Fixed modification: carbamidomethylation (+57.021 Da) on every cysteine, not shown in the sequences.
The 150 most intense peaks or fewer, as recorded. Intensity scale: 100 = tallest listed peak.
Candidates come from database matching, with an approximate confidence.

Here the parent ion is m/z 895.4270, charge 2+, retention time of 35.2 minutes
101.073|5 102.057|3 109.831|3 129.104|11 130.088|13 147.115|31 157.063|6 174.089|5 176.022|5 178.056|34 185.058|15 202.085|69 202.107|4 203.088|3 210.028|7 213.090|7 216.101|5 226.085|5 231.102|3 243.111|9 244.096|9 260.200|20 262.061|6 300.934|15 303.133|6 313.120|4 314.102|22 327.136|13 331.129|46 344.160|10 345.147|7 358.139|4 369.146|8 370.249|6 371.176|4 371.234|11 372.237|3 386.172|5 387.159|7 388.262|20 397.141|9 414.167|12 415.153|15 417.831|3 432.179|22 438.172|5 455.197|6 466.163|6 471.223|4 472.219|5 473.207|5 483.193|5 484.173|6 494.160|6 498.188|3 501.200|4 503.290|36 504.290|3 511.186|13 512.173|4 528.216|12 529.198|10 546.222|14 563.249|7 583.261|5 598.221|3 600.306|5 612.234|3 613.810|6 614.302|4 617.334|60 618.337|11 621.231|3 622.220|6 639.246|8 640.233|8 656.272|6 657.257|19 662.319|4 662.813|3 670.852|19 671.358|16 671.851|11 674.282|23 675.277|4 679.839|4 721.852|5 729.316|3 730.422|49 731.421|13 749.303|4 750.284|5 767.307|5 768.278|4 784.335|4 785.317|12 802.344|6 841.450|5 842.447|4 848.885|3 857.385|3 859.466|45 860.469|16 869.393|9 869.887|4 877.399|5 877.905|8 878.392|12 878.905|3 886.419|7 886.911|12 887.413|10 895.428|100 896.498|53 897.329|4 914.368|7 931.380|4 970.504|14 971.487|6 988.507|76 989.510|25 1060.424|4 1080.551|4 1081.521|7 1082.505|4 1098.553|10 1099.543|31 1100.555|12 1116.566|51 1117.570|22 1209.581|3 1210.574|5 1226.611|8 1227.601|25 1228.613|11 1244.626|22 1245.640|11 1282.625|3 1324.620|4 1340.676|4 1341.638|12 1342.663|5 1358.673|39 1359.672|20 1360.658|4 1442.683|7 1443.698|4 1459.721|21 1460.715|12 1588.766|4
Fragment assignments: 101.07 -> Imm-Q, 102.06 -> Imm-E, 129.10 -> y1-H2O+, 130.09 -> y1-NH3+, 147.12 -> y1+, 174.09 -> a2+, 185.06 -> b2-NH3+, 202.09 -> b2+, 203.09 -> b2+ isotope, 213.09 -> int ET-H2O, 216.10 -> int TN, 226.09 -> int NE-H2O, 231.10 -> int ET, 243.11 -> int NQ, 244.10 -> int NE, 260.20 -> y2+, 303.13 -> a3+, 313.12 -> b3-H2O+, 314.10 -> b3-NH3+, 327.14 -> int NET-H2O, 331.13 -> b3+, 344.16 -> int TNQ, 345.15 -> int NET, 358.14 -> int NDQ, 369.15 -> int QEE-H2O, 370.25 -> y3-H2O+, 371.23 -> y3-NH3+, 372.24 -> y3-NH3+ isotope, 386.17 -> int QQE, 387.16 -> int QEE, 388.26 -> y3+, 414.17 -> b4-H2O+, 415.15 -> b4-NH3+, 432.18 -> b4+, 471.22 -> int LNDQ, 472.22 -> int TNQQ, 473.21 -> int ETNQ, 503.29 -> y4+, 504.29 -> y4+ isotope, 528.22 -> b5-H2O+, 529.20 -> b5-NH3+, 546.22 -> b5+, 600.31 -> y5-NH3+, 613.81 -> y10-H2O++, 614.30 -> y10-NH3++, 617.33 -> y5+, 618.34 -> y5+ isotope, 656.27 -> b6-H2O+, 657.26 -> b6-NH3+, 674.28 -> b6+, 679.84 -> y11++, 721.85 -> y12-NH3++, 730.42 -> y6+, 731.42 -> y6+ isotope, 784.34 -> b7-H2O+, 785.32 -> b7-NH3+, 802.34 -> b7+, 841.45 -> y7-H2O+, 842.45 -> y7-H2O+ isotope, 859.47 -> y7+, 860.47 -> y7+ isotope, 886.42 -> precursor-H2O++, 886.91 -> precursor-NH3++, 887.41 -> precursor-NH3++ isotope, 895.43 -> precursor++, 914.37 -> b8-NH3+, 931.38 -> b8+, 970.50 -> y8-H2O+, 971.49 -> y8-NH3+, 988.51 -> y8+, 989.51 -> y8+ isotope, 1060.42 -> b9+, 1098.55 -> y9-H2O+, 1099.54 -> y9-NH3+, 1100.56 -> y9-NH3+ isotope, 1116.57 -> y9+, 1117.57 -> y9+ isotope, 1226.61 -> y10-H2O+, 1227.60 -> y10-NH3+, 1228.61 -> y10-NH3+ isotope, 1244.63 -> y10+, 1245.64 -> y10+ isotope, 1341.64 -> y11-NH3+, 1358.67 -> y11+, 1359.67 -> y11+ isotope, 1442.68 -> y12-NH3+, 1443.70 -> y12-NH3+ isotope, 1459.72 -> y12+, 1460.72 -> y12+ isotope, 1588.77 -> y13+
Top candidate: SNETNQQEELNDQLK
Confidence in the match: 99%
PTMs: none; Theoretical neutral mass: 1788.8126 Da; Precursor error: +15.0 ppm; Matched intensity: 77%; Protein: Lysine--tRNA ligase (lysS, A0AAW9K339); Organism: Carnobacterium maltaromaticum; Precursor neutral mass: 1788.839 Da

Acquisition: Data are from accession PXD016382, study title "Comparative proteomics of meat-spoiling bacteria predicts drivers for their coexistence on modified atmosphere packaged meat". Experimental condition: material: bacterial cells; medium: meat simulation medium; time: exponential growth phase. The proteins were cleaved with trypsin. Instrument and fragmentation method: Q Exactive HF-X, HCD.